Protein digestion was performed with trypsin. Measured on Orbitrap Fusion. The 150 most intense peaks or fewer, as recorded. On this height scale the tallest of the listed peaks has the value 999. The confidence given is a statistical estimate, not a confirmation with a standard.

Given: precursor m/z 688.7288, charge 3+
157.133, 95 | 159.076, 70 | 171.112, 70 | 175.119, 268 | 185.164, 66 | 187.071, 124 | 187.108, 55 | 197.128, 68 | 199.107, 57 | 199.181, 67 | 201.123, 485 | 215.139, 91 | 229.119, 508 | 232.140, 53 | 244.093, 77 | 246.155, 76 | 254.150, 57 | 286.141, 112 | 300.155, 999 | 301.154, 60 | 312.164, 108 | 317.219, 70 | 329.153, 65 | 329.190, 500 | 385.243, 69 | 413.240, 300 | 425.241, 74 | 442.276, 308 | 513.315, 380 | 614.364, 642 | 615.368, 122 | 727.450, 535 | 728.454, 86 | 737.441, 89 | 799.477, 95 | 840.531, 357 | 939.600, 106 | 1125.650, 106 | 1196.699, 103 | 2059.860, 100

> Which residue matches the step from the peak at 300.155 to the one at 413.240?
Subtraction gives 113.085, which matches the residue mass of leucine or isoleucine (L/I) (113.084).

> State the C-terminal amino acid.
R, that is, arginine.

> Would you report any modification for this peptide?
No modification to report.

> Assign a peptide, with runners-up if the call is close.
DLALVGEGLAGEVILTALPGR (prob. 0.99)

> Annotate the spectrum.
159.076 int GE-28, 171.112 int GL, 175.119 y1, 187.071 int GE, 197.128 int LT-18, 201.123 a2, 215.139 int LT, 229.119 b2, 232.140 y2, 244.093 int GEG, 286.141 int VGE, 300.155 b3, 312.164 y3-17, 329.190 y3, 385.243 a4, 413.240 b4, 442.276 y4, 513.315 y5, 614.364 y6, 615.368 y6 isotope, 727.450 y7, 728.454 y7 isotope, 840.531 y8, 939.600 y9, 1196.699 y12

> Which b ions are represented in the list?
b2, b3 and b4.